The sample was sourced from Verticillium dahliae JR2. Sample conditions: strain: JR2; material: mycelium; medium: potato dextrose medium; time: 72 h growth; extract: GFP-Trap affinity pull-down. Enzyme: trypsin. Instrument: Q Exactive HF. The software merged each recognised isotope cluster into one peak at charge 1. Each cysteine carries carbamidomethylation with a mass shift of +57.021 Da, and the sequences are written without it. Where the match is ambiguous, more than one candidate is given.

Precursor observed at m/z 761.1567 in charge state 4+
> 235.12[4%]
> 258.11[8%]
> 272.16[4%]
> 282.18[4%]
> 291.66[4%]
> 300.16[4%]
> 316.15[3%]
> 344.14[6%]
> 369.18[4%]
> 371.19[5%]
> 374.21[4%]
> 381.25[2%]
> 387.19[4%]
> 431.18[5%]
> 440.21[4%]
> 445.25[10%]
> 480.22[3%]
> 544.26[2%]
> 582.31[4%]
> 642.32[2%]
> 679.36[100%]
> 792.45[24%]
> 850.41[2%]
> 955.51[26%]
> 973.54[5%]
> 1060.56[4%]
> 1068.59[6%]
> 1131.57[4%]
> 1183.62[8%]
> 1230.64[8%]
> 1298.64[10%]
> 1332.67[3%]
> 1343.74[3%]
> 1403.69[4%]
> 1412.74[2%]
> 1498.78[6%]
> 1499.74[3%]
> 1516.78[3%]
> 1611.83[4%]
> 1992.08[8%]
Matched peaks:
- 679.36: y6
- 955.51: y8
- 792.45: y7
- 1298.64: y11
- 445.25: y4
- 1992.08: y18
- 1230.64: b24^2+
- 1183.62: y10
- 258.11: int(ADA)
- 344.14: int(IDD)
- 1068.59: y9
- 1498.78: y13
- 431.18: int(SIDD)
- 371.19: int(LADA)
- 369.18: b4-H2O
- 235.12: int(HP)
- 300.16: int(LAD)
- 282.18: int(PAL)
- 582.31: y5
- 1611.83: y14
- 440.21: b5-H2O
- 291.66: y5^2+
- 272.16: b3
- 374.21: y3
- 387.19: b4
- 316.15: int(SID)
- 1412.74: b15-H2O
- 381.25: int(PALV)
Match: SLADALAAEAHPALVLSIDDLYLPHAAQR
Match probability: 99%
Mods: none
Theoretical neutral mass: 3040.5982 Da
Precursor mass error: -0.2 ppm
Protein's organism: Verticillium dahliae
Precursor neutral mass: 3040.598 Da
Residues whose order the peaks leave open: S1-A3, A5-H11, P12-V15, S17-I18, A27-R29